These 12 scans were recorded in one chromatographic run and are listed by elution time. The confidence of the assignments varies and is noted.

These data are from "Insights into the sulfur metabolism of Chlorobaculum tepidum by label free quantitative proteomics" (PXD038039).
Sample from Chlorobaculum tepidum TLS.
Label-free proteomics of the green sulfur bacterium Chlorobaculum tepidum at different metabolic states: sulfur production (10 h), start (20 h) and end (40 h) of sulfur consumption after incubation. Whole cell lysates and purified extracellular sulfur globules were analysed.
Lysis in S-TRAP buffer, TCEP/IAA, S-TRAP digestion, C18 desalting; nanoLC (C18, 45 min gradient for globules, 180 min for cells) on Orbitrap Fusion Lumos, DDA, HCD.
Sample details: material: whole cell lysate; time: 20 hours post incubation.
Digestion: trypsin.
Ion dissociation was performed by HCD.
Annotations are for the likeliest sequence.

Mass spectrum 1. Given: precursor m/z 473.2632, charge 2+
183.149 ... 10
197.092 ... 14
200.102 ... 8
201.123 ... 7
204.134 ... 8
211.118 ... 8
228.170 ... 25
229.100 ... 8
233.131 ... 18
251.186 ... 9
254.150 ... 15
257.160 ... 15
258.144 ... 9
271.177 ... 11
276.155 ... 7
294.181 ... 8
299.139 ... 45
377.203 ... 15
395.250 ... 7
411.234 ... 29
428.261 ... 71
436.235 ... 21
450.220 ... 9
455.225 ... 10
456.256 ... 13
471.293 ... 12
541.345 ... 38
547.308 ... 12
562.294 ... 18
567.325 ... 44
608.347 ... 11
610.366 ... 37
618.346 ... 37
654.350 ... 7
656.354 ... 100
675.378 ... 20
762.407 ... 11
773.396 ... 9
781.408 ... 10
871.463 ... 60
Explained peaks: b6 (541.35), b8-H2O (781.41), b3 (258.14), y2 (276.16)
Suggested sequence: VSALGIEEK
Est. probability: 80%
Alternative assignments: another sequence or form - 20%
Observed mass: 944.512 Da

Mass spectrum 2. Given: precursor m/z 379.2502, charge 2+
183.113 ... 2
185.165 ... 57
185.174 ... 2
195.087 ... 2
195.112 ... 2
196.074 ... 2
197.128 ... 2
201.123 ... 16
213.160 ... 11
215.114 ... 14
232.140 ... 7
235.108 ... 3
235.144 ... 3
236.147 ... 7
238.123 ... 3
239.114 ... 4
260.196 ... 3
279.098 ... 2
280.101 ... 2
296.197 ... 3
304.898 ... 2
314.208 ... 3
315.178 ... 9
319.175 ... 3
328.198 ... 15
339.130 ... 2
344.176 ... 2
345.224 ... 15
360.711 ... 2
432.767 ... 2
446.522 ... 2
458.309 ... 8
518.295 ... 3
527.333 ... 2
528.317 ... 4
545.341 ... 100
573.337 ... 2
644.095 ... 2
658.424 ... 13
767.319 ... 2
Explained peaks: y5 (545.34), a2 (185.17), internal-IS (201.12), y3-NH3 (328.20), y3 (345.22), y2-NH3 (215.11), y6 (658.42), b2 (213.16), y4 (458.31), y2 (232.14), y5-NH3 (528.32), internal-ISI (314.21), internal-ISI-H2O (296.20), y5-H2O (527.33), internal-IS-H2O (183.11)
Suggested sequence: VISIIGR
Est. probability: 99%
Bond coverage: 5 of 6 | Observed mass: 756.486 Da

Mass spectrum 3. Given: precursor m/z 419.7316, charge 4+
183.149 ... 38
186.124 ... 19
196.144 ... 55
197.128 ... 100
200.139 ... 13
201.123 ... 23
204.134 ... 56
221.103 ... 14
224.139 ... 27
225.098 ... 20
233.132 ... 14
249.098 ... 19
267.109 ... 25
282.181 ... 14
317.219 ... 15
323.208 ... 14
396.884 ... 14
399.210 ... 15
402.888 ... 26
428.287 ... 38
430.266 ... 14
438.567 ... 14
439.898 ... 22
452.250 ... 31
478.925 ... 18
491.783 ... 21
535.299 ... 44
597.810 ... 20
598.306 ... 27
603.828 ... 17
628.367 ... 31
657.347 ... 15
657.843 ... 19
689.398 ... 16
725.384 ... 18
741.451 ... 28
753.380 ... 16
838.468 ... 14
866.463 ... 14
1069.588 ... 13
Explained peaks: y2 (204.13), y9^2 (535.30), b4-H2O (452.25), b10-NH3^2 (598.31), b2-H2O (224.14), y10^3 (402.89), y8^2 (491.78), b10-H2O^2 (597.81), y2-H2O (186.12), y12^3 (478.93), y10^2 (603.83), y6 (689.40), y3 (317.22), b3-H2O (323.21), y9 (1069.59)
Suggested sequence: QIVEHSHRPQFLGK
Est. probability: 99%
Bond coverage: 7 of 13 | Observed mass: 1674.897 Da

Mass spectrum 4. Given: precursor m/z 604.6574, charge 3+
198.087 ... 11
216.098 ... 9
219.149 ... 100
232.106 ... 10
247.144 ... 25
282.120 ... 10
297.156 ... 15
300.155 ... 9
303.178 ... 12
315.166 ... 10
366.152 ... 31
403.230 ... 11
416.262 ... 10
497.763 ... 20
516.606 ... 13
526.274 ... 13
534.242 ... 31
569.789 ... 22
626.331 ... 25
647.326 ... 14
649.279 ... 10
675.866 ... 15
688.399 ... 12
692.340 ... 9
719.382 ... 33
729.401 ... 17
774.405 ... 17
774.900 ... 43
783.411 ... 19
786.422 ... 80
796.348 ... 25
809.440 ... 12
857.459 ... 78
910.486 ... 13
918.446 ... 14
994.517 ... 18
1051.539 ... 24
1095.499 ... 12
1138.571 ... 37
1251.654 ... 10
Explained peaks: a2 (219.15), y9 (786.42), y10 (857.46), y17-NH3^2 (774.90), y13 (1138.57), y16^2 (719.38), y14^2 (626.33), b2 (247.14), y12 (1051.54), y13^2 (569.79), y11^2 (497.76), y17^2 (783.41), y11 (994.52), y17-H2O^2 (774.41), y8 (729.40), y15^2 (675.87), internal-VQS-H2O (297.16), y12^2 (526.27), y3 (303.18), internal-QS-H2O (198.09), internal-VQS (315.17), y14 (1251.65), internal-SGH (282.12), y4 (416.26), internal-QS (216.10)
Suggested sequence: FVQSVLSGHAGGANALAGR
Est. probability: 99%
Bond coverage: 12 of 18 | Observed mass: 1810.950 Da
Probably mixed in: HNNPALQQTSDITFVK/3 at m/z 604.98, with b3 (366.15), b5 (534.24), b6 (647.33), y7 (809.44), y8 (910.49)

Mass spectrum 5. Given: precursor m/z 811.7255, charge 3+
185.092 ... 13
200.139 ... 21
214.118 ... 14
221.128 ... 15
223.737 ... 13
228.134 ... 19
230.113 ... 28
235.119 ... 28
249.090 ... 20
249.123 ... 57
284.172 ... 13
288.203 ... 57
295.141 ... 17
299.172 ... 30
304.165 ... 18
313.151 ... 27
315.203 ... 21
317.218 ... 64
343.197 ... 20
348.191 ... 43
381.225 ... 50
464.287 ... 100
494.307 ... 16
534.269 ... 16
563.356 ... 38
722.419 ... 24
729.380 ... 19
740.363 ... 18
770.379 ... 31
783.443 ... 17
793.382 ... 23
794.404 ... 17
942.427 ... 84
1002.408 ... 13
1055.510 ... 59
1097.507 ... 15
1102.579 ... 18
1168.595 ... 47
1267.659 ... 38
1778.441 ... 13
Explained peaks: y8 (942.43), y9 (1055.51), y2 (288.20), y10 (1168.60), y11 (1267.66), y6 (770.38), internal-TGA (230.11), b4-CH4SO (313.15), b2 (249.09), b2-CH4SO (185.09)
Suggested sequence: M[Oxidation]TGANYSPSQIVIIGDTEHDIR
Est. probability: 90%
Bond coverage: 7 of 21 | Observed mass: 2432.155 Da

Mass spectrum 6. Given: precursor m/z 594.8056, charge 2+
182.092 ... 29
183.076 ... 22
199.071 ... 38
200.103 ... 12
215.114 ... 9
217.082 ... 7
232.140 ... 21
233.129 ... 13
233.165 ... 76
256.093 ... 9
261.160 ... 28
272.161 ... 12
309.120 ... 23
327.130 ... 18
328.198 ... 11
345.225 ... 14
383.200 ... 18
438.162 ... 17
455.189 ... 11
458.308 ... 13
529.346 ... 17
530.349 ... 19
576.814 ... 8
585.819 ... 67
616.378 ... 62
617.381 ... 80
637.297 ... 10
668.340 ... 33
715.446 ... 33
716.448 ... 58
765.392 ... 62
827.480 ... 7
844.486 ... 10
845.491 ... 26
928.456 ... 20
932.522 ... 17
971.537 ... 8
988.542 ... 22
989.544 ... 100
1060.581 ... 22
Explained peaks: a2 (233.17), y6 (765.39), y5 (668.34), b2 (261.16), y7 (928.46), y6^2 (383.20)
Suggested sequence: FIYPPYNFK
Est. probability: 90%
Bond coverage: 3 of 8 | Observed mass: 1187.597 Da

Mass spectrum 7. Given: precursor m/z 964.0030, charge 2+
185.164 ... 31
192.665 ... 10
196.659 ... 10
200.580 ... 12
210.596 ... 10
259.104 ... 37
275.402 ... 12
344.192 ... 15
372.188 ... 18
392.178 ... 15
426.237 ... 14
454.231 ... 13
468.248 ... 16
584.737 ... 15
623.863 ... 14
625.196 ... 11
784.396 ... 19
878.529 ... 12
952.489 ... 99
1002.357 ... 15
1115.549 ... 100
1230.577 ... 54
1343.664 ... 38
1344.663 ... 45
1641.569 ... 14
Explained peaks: y9 (1115.55), y8 (952.49), y10 (1230.58), y11 M+1 (1344.66), y11 (1343.66), internal-SGN (259.10), a2 (185.16), y6 (784.40), internal-SGNI (372.19), internal-IDY (392.18), b5-NH3 (454.23)
Suggested sequence: LVSGNIIDYPAPVYSYR
Est. probability: 90%
Bond coverage: 5 of 16 | Observed mass: 1925.991 Da

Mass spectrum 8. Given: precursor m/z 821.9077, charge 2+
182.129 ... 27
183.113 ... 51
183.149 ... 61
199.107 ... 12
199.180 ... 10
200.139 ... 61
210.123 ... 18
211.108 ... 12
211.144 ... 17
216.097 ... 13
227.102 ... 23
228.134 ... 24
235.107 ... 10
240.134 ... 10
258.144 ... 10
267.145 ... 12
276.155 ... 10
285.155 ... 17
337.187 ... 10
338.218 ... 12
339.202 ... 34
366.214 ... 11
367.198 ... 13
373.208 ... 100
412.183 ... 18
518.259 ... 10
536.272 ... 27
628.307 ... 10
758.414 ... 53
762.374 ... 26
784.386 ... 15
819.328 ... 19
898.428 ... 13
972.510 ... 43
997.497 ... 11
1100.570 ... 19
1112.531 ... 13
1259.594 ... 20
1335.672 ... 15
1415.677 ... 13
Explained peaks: y3 (373.21), a2 (200.14), y4 (536.27), b2 (228.13), internal-PE (227.10), y10 (1259.59), b2-H2O (210.12), internal-TFY (412.18), b3 (285.16), y6 (784.39), internal-NT (216.10), y12 (1415.68), y9 (1112.53), b4-NH3 (367.20), y7 (898.43), b2-NH3 (211.11), internal-PE-CO (199.11), b3-H2O (267.15), b4-H2O (366.21), y8 (997.50), y2-H2O (258.14), b6-H2O (628.31), y2 (276.16), y4-H2O (518.26)
Suggested sequence: QVGVFDVNTFYPEK
Est. probability: 99%
Bond coverage: 10 of 13 | Observed mass: 1641.801 Da
Probably mixed in: QNDVSQM[Oxidation]PIVSFGAPIGSISENR/3 at m/z 821.41, with y7 (762.37), b7 (819.33), y9 (972.51), y11 (1100.57)

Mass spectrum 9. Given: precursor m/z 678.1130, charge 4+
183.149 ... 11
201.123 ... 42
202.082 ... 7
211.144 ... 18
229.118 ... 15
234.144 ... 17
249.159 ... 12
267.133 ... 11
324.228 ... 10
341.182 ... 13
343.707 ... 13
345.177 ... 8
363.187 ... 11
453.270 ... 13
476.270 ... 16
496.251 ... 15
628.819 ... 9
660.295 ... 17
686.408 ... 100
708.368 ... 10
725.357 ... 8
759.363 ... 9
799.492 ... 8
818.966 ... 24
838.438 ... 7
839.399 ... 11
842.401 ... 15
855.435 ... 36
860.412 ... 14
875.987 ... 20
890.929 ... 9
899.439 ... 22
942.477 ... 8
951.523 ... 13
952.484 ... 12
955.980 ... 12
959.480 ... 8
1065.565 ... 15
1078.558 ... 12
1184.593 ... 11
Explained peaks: y6 (686.41), internal-VT (201.12), y14^2 (818.97), b16^2 (899.44), y15^2 (875.99), internal-IP (211.14), y2 (234.14), b6 (660.30), y4 (476.27), b8-H2O (842.40), internal-EV (229.12), b8 (860.41), y6^2 (343.71), internal-PLLE (453.27), b17^2 (955.98), y3 (363.19), internal-IP-CO (183.15), internal-LIP (324.23), b16-NH3^2 (890.93), b7 (759.36), internal-PVRDEQ (725.36), b9 (959.48), y7 (799.49), y3-H2O (345.18), b2 (202.08)
Suggested sequence: NSSKNEVTVNPVRDEQLIPLLESK
Est. probability: 99%
Bond coverage: 12 of 23 | Observed mass: 2708.423 Da

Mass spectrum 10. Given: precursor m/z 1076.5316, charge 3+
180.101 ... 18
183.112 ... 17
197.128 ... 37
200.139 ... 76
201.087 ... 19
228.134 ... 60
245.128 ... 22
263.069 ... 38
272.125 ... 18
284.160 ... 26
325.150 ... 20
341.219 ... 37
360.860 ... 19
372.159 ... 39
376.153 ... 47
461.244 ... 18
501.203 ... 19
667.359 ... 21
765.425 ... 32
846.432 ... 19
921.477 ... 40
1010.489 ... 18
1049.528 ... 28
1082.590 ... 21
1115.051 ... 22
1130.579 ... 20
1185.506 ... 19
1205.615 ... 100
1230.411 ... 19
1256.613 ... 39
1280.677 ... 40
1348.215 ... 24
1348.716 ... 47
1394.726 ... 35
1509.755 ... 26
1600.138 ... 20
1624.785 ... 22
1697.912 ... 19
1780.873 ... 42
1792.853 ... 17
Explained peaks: a2 (200.14), b2 (228.13), internal-IM[Oxidation]D (376.15), y16 (1780.87), y11 (1280.68), b3 (341.22), y12 (1394.73), y19^2 (1049.53), y13 (1509.76), internal-PSV (284.16), y14 (1624.79), y20^2 (1115.05), y9 (1082.59), internal-GVD (272.13)
Suggested sequence: NLIM[Oxidation]DIPSVMGFLGVDDNPTPLRPDEVEK
Est. probability: 90%
Bond coverage: 10 of 28 | Observed mass: 3226.573 Da

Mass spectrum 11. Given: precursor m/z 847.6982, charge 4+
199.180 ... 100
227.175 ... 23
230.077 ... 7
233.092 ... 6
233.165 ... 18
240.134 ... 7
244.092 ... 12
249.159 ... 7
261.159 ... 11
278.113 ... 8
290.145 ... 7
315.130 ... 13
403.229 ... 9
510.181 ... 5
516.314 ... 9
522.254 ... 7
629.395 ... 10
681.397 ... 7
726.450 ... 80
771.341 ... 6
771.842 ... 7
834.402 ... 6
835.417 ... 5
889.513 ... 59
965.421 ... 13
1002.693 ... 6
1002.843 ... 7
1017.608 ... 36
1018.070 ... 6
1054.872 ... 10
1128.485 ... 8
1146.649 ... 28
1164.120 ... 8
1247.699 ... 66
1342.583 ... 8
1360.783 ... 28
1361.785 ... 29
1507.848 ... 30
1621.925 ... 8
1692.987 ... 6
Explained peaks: a2 (199.18), y6 (726.45), y10 (1247.70), y7 (889.51), y8 (1017.61), y12 (1507.85), y11 M+1 (1361.79), y9 (1146.65), y11 (1360.78), b2 (227.18), internal-LF-CO (233.17), internal-DQA (315.13), internal-DQ (244.09), internal-LF (261.16), y5 (629.40), y3 (403.23), y4 (516.31), internal-YN (278.11), internal-TEKY (522.25), y2 (290.15), internal-ND (230.08)
Suggested sequence: IIYNDDSLKEYVDQALFITEKYPLLIDR
Est. probability: 90%
Bond coverage: 12 of 27 | Observed mass: 3386.764 Da

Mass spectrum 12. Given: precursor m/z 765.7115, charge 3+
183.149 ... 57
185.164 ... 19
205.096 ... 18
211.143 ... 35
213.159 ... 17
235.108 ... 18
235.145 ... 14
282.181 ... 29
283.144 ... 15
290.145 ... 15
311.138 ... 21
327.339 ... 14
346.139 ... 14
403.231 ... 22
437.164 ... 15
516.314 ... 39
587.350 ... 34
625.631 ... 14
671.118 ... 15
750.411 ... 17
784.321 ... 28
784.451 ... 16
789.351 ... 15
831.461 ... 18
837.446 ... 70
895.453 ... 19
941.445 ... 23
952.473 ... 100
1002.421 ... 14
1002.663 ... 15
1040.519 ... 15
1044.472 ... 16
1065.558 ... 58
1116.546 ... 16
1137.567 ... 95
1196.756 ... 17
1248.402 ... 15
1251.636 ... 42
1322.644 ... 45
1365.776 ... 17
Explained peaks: y8 (952.47), y7 (837.45), y9 (1065.56), y4 (516.31), y5 (587.35), b7 (784.32), y3 (403.23), internal-VL-CO (185.16), internal-YA (235.11), b2 (205.10), internal-VL (213.16), y6 (750.41), b9 (1044.47), internal-DSYA (437.16), y2 (290.15)
Suggested sequence: FGESDFTFLSVLDSYALLDR
Est. probability: 99%
Bond coverage: 11 of 19 | Observed mass: 2294.113 Da